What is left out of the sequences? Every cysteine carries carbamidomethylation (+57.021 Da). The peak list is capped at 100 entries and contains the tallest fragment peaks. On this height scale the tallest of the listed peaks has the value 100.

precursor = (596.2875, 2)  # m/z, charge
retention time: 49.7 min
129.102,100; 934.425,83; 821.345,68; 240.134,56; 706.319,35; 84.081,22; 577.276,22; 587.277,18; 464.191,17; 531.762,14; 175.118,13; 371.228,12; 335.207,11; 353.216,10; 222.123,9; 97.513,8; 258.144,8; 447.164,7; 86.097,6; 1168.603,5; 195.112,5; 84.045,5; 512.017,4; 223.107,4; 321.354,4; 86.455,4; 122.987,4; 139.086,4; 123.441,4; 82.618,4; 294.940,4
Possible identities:
- EKLDEICER: 99%
Elemental formula: C48H82N14O19S
Precursor error: +0.3 ppm
Fragment annotation:
| m/z | ion |
|---|---|
| 934.425 | y7+ |
| 821.345 | y6+ |
| 240.134 | b2-H2O+ |
| 706.319 | y5+ |
| 84.081 | imm. K-NH3 |
| 577.276 | y4+ |
| 587.277 | p-H2O++ |
| 464.191 | y3+ |
| 531.762 | y8++ |
| 175.118 | y1+ |
| 371.228 | b3+ |
| 353.216 | b3-H2O+ |
| 258.144 | b2+ |
| 447.164 | y3-NH3+ |
| 86.097 | imm. L/I |
| 84.045 | imm. E-H2O |

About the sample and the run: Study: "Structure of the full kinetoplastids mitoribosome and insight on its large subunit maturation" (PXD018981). The study covers Leishmania tarentolae and Trypanosoma cruzi cruzi. Proteolysis was carried out with trypsin. Source instrument: Q Exactive.